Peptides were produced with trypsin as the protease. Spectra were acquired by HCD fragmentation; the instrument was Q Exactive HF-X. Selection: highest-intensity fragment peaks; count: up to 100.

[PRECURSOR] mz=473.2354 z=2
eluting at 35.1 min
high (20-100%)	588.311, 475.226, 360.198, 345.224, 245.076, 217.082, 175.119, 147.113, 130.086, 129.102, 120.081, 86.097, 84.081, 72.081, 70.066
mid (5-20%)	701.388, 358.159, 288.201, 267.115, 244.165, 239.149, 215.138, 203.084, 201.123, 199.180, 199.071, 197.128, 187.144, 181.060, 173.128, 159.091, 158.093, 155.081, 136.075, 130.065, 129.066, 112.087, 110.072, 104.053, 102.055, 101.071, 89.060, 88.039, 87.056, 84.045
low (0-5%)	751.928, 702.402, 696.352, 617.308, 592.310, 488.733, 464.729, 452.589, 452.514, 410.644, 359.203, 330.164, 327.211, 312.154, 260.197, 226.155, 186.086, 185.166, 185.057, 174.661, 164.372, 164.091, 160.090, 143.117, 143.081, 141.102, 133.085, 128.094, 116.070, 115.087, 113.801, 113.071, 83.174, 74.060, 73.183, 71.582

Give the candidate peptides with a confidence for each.
DEILDGQR (confidence 98%)

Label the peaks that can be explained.
175.119 = y1; 360.198 = y3; 475.226 = y4; 588.311 = y5; 701.388 = y6; 245.076 = b2; 358.159 = b3; 158.093 = y1-NH3; 88.039 = a1; 217.082 = a2; 330.164 = a3; 84.045 = Imm-E-H2O; 86.097 = Imm-L/I; 101.071 = Imm-Q; 102.055 = Imm-E; 112.087 = Imm-R-NH3

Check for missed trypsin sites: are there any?
Zero missed sites.